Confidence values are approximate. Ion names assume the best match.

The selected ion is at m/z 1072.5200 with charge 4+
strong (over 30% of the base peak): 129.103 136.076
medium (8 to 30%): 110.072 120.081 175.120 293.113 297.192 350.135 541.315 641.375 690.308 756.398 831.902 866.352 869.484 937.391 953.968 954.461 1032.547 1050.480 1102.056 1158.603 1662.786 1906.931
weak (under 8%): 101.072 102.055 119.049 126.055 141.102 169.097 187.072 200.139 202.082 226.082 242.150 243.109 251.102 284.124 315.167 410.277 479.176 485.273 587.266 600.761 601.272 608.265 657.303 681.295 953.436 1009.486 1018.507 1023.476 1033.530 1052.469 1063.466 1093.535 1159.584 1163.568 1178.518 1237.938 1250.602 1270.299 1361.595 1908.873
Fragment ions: 485.273 y5, 641.375 y6, 756.398 y7, 869.484 y8, 1032.547 y9, 1163.568 y10, 1250.602 y11, 1662.786 y15, 831.902 y15²⁺, 1906.931 y17, 953.968 y17²⁺, 1102.056 y20²⁺, 1158.603 y21²⁺, 187.072 b2, 350.135 b3, 479.176 b4, 129.103 y1-H2O, 1009.486 y18-NH3²⁺, 1093.535 y20-NH3²⁺, 141.102 internal-PA-CO, 169.097 internal-PA, 200.139 internal-AK, 202.082 internal-SN, 242.150 internal-LQ, 243.109 internal-QN, 293.113 internal-YE, 297.192 internal-PAK, 315.167 internal-NSI, 410.277 internal-LPAK, 541.315 internal-PAKPF, 608.265 internal-PPPSND, 657.303 internal-PFPNSN, 101.072 imm. Q, 102.055 imm. E, 120.081 imm. F, 136.076 imm. Y, 954.461 y17²⁺ 13C
Best match: ADYEPPPSNDEEALQNSILPAKPFPNSNSMYIDRPPSGK picked at isotope +1 - 85%
Chemical formula: C188H285N49O64S
Calculated mass: 4285.0274 Da
Bond coverage: 14 of 38
Taxon: Homo sapiens
Observed mass: 4286.051 Da (M+1 peak)

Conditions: The sample originates from Homo sapiens. Conditions of this sample: material: peripheral blood mononuclear cells; treatment: inflammatory stimulation; extract: nuclear proteins; method: Q Exactive LC-MS/MS. Tandem mass spectra were obtained by HCD.